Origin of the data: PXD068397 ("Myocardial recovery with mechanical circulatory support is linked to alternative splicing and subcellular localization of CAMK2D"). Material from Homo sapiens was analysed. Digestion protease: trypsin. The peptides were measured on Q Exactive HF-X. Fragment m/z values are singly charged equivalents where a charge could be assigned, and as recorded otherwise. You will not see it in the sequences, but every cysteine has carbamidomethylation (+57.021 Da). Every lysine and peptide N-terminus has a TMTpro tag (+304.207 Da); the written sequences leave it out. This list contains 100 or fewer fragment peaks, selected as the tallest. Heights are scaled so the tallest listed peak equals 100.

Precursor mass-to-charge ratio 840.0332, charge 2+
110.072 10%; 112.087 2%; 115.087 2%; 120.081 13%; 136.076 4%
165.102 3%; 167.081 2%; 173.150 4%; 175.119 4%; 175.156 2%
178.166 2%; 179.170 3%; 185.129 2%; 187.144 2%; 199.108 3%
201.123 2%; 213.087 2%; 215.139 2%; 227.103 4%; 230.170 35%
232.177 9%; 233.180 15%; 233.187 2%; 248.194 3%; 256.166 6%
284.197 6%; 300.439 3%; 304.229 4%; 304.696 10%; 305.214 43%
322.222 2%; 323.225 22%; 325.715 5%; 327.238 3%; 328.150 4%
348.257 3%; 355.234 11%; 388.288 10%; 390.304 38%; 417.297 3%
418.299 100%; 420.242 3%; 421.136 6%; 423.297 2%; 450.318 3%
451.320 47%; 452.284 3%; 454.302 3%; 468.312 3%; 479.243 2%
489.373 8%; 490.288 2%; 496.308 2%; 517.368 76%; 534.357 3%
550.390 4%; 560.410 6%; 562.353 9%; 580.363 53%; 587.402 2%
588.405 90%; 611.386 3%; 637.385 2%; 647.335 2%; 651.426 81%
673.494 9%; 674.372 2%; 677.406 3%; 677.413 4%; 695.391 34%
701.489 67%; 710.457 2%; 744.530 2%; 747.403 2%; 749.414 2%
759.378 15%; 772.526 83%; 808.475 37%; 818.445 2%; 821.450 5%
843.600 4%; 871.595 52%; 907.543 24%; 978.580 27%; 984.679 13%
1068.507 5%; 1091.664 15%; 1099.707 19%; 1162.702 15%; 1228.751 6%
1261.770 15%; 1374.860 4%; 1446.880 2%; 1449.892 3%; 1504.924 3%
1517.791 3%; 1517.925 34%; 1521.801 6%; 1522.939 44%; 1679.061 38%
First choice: LVALAVIDEK
P(correct): 99%
Molecular formula: C65[13C]14H137N13[15N]4O21 | Theoretical neutral mass: 1678.0526 Da | Precursor error: -0.5 ppm | Intensity explained: 67% | Backbone bonds with an ion: 9 of 9 | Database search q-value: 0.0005 | Protein match: Protein disulfide-isomerase TMX3 (TMX3, Q96JJ7) | Residues: 248-257 | Taxon: Homo sapiens | Residues the ladder does not order: none
Identified fragments:
185.129	int. AL
256.166	int. ALA
284.197	int. VAL
305.214	cleaved tag
355.234	int. VALA
390.304	a1
418.299	b1
451.320	y1
489.373	a2
517.368	b2
560.410	a3
562.353	y2-H2O
580.363	y2
588.405	b3
673.494	a4
695.391	y3
701.489	b4
744.530	a5
772.526	b5
808.475	y4
843.600	a6
871.595	b6
907.543	y5
978.580	y6
984.679	b7
1091.664	y7
1099.707	b8
1162.702	y8
1228.751	b9
1261.770	y9
1679.061	precursor